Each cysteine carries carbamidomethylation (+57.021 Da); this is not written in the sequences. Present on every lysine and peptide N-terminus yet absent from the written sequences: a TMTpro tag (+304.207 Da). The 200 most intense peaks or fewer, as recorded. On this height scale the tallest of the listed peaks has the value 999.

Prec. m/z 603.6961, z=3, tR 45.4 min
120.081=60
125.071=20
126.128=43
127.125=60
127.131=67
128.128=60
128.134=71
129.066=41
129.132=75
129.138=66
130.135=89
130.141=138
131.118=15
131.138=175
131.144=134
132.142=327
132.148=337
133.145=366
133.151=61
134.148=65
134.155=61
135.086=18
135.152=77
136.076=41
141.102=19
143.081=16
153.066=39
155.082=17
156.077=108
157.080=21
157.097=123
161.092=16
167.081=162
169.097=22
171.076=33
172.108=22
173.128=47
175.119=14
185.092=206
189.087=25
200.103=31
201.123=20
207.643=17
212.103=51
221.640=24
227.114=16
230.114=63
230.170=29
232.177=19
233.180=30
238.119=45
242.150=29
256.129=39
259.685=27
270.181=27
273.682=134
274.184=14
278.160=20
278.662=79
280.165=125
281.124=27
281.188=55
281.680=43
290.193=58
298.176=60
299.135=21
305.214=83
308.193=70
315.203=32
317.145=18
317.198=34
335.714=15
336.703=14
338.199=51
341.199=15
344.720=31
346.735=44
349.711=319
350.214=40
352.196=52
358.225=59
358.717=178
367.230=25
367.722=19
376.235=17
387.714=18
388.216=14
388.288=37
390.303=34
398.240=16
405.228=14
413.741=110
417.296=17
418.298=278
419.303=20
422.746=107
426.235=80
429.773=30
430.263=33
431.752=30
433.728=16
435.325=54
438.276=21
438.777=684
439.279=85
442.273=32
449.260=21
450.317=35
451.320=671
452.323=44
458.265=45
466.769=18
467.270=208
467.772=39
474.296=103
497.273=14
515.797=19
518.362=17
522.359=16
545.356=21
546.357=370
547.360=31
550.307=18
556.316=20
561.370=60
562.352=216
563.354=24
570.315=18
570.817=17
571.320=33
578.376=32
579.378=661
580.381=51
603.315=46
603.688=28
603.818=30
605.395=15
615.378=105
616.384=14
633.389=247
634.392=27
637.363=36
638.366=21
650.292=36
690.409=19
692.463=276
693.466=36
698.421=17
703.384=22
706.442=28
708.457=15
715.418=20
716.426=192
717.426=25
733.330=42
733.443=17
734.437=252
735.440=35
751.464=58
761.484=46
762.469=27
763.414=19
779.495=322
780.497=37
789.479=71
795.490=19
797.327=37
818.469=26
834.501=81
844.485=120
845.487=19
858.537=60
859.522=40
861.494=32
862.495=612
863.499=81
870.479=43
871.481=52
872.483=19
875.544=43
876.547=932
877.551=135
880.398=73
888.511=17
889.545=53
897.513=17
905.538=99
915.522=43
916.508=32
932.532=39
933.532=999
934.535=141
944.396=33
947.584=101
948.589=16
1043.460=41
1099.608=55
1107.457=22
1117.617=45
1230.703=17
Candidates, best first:
1. LQSTQAPSLQK | 99%
PTMs: only the fixed ones | Chemical formula: C67[13C]14H139N17[15N]4O24 | Precursor mass error: +0.7 ppm | Bonds covered: 10 of 10 | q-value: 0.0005 | Protein: Sorting nexin-13 (Snx13, Q6PHS6) | Residues: 946-956 | Species: Mus musculus | Observed mass: 1808.066 Da
Peak identities:
126.13: reporter
127.13: reporter
127.13: reporter
128.13: reporter
128.13: reporter
129.13: reporter
129.14: reporter
130.14: reporter
130.14: reporter
131.14: reporter
131.14: reporter
132.14: reporter
132.15: reporter
133.15: reporter
133.15: reporter
134.15: reporter
134.16: reporter
135.15: reporter
141.10: int AP-28
157.10: int PS-28
161.09: int ST-28
167.08: int PS-18
169.10: int AP
171.08: int ST-18
172.11: int QA-28
173.13: int SL-28
185.09: int PS
189.09: int ST
200.10: int QA
201.12: int SL
212.10: int TQ-18
230.11: int TQ
238.12: int APS-18
242.15: int LQ
256.13: int APS
280.17: int PSL-18
281.68: y2-17^2+
290.19: y2^2+
298.18: int PSL
299.14: int QST-18
305.21: whole tag
317.15: int QST
346.74: y3^2+
390.30: a1
418.30: b1
419.30: b1 isotope
426.24: int PSLQ
429.77: y5-18^2+
430.26: y5-17^2+
438.78: y5^2+
439.28: y5^2+ isotope
451.32: y1
452.32: y1 isotope
474.30: y6^2+
518.36: a2
546.36: b2
547.36: b2 isotope
561.37: y2-18
562.35: y2-17
563.35: y2-17 isotope
579.38: y2
580.38: y2 isotope
605.40: a3
615.38: b3-18
616.38: b3-18 isotope
633.39: b3
634.39: b3 isotope
692.46: y3
693.47: y3 isotope
706.44: a4
716.43: b4-18
717.43: b4-18 isotope
734.44: b4
735.44: b4 isotope
761.48: y4-18
762.47: y4-17
779.50: y4
780.50: y4 isotope
834.50: a5
844.49: b5-18
845.49: b5-18 isotope
858.54: y5-18
859.52: y5-17
862.50: b5
863.50: b5 isotope
876.55: y5
877.55: y5 isotope
905.54: a6
915.52: b6-18
916.51: b6-17
933.53: b6
934.54: b6 isotope
947.58: y6
948.59: y6 isotope
1099.61: b8-18
1117.62: b8
1230.70: b9

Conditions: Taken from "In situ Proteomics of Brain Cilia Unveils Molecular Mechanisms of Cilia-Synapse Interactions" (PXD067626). Sample from Mus musculus. The digestion used trypsin. Frag. method: HCD.